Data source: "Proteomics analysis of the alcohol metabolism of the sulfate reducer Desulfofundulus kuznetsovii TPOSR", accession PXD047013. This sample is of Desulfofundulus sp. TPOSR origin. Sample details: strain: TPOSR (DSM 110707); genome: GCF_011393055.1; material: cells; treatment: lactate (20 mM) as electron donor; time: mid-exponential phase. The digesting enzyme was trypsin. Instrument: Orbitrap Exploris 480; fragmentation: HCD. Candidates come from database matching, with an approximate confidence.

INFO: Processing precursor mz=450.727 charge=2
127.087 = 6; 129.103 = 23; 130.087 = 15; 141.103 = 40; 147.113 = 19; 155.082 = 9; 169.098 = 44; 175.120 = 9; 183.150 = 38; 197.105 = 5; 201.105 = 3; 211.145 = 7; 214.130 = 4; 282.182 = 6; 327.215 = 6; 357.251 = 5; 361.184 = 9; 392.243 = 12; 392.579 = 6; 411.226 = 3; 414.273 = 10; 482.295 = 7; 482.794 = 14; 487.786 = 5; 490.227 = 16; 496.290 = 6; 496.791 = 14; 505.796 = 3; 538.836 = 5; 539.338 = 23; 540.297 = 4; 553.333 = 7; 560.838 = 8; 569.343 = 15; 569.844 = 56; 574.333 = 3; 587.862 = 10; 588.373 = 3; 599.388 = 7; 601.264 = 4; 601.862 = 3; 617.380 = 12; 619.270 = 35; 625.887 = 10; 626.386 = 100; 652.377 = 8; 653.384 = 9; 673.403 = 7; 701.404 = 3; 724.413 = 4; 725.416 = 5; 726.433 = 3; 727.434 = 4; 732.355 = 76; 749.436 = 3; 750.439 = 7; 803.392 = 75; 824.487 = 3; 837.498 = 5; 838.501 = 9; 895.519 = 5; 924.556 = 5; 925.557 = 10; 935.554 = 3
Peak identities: y1 175.120 | y3 361.184 | y4 490.227 | y5 619.270 | y6 732.355 | y7 803.392 | b2 169.098 | b3 282.182 | b4 411.226 | y5-H2O 601.264 | a2 141.103
Possible sequences:
1. PALEEGER	firm
Formula: C37H61N11O15; Calculated monoisotopic mass: 899.4349 Da; Bonds covered: 6 of 7; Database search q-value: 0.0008; Precursor neutral mass: 899.439 Da; Order taken from the database: G6-E7